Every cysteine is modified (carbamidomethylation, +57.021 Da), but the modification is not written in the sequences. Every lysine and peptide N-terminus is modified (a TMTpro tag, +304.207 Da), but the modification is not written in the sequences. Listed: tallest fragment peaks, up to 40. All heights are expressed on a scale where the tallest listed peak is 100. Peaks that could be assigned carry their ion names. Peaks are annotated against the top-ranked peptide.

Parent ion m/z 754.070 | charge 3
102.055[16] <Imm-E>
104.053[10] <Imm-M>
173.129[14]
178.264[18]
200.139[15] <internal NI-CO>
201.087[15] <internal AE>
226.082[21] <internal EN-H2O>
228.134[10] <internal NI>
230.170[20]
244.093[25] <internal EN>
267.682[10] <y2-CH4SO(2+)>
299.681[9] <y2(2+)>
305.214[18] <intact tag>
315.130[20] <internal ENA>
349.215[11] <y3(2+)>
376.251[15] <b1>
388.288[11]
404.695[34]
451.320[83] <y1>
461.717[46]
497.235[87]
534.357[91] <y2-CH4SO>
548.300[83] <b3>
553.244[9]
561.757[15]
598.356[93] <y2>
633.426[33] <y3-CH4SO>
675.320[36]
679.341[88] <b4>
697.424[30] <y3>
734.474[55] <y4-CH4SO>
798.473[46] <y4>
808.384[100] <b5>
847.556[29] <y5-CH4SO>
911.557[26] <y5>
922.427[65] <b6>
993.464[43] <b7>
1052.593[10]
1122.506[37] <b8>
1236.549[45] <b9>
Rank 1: AGDMENAENILTVM[Oxidation]K
Confidence: secure
Competing matches: none close
Modified residues: oxidation on M14 | Matched intensity: 79% | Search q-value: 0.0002 | Protein's organism: Mus musculus | Residues the ladder does not order: G2-D3

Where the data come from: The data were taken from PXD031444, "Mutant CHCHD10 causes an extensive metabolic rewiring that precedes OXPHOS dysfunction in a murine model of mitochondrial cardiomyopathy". Species: Mus musculus. Conditions of this sample: material: heart. The enzyme used for digestion was trypsin. How were the spectra acquired? On Orbitrap Fusion Lumos, using HCD.